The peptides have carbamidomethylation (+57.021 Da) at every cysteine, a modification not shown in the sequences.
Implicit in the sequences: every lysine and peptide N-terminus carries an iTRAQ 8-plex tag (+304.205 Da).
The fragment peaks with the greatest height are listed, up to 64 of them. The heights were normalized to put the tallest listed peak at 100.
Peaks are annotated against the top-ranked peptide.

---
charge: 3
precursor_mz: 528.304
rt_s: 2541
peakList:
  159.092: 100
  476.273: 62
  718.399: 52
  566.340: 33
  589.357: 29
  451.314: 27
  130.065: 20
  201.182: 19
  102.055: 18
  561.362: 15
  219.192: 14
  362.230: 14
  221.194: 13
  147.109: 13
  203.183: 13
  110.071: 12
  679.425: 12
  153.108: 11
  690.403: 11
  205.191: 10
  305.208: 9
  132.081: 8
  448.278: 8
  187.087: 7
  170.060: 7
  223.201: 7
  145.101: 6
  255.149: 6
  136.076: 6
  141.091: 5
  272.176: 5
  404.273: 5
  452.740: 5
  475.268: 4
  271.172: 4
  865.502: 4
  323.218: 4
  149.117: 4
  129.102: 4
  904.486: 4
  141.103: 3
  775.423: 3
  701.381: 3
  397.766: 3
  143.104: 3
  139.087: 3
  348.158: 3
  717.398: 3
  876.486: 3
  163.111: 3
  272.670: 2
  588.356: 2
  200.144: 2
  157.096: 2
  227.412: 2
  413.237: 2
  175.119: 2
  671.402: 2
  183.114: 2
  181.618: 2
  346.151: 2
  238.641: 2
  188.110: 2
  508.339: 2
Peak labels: 451.314 [y1 +K], 566.340 [y2 +D], 679.425 [y3 +L], 865.502 [y4 +W], 362.230 [b1 +G], 476.273 [b2 +N], 589.357 [b3 +L], 718.399 [b4 +E], 448.278 [a2], 561.362 [a3], 690.403 [a4], 102.055 [imm E], 159.092 [imm W], 305.208 [whole tag]
Likeliest peptide: GNLEWLDK
Certainty: 99%
PTMs: only the fixed ones; Elemental formula: C58[13C]14H115N17[15N]2O20; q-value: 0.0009; Precursor neutral mass: 1581.890 Da; Order taken from the database: none

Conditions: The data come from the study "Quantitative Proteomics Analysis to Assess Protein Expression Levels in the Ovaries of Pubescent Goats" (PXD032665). The sample was sourced from Capra hircus. Sample conditions: strain: Anhui white goat; material: ovary; itraq mix: prepubertal and pubertal ovaries. Enzyme: trypsin. MS instrument: Q Exactive HF.